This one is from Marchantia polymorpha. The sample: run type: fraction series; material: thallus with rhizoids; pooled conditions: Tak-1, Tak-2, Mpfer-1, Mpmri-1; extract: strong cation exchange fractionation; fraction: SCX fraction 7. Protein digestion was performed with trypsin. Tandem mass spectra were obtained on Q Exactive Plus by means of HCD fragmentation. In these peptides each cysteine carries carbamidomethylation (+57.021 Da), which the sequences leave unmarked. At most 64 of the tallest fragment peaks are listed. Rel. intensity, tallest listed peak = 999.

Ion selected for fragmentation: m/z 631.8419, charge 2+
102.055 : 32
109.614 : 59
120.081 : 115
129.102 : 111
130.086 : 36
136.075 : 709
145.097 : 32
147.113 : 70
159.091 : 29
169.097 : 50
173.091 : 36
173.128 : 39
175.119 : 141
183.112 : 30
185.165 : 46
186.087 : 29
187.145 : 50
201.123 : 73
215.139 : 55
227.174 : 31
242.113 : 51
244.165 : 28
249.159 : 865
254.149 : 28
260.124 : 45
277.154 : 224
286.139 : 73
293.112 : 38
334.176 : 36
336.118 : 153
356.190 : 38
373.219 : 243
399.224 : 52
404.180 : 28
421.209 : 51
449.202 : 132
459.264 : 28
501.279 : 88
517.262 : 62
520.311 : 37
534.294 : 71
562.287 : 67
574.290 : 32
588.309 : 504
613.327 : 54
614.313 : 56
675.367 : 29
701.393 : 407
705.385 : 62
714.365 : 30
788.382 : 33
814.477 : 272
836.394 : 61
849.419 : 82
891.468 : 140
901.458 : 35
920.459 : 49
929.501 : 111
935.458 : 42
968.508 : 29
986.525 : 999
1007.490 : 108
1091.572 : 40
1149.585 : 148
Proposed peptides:
1. LYGDLLSQPTR: 99%
PTMs: none; Calculated monoisotopic mass: 1261.6667 Da; Mass error: +2.1 ppm; Explained intensity: 75%; Backbone bonds with an ion: 9 of 10; Neutral mass: 1261.669 Da; Order not shown by the fragments: P9-T10
Annotated peaks: [(136.075, "Imm-Y"), (173.128, "internal LS-CO"), (175.119, "y(1)"), (183.112, "internal LS-H2O"), (201.123, "internal LS"), (227.174, "internal LL"), (249.159, "a(2)"), (277.154, "b(2)"), (286.139, "internal GDL"), (334.176, "b(3)"), (336.118, "internal YGD"), (356.190, "y(3)-NH3"), (373.219, "y(3)"), (399.224, "internal GDLL"), (421.209, "a(4)"), (449.202, "b(4)"), (501.279, "y(4)"), (534.294, "a(5)"), (562.287, "b(5)"), (588.309, "y(5)"), (675.367, "b(6)"), (701.393, "y(6)"), (814.477, "y(7)"), (929.501, "y(8)"), (968.508, "y(9)-H2O"), (986.525, "y(9)"), (1149.585, "y(10)")]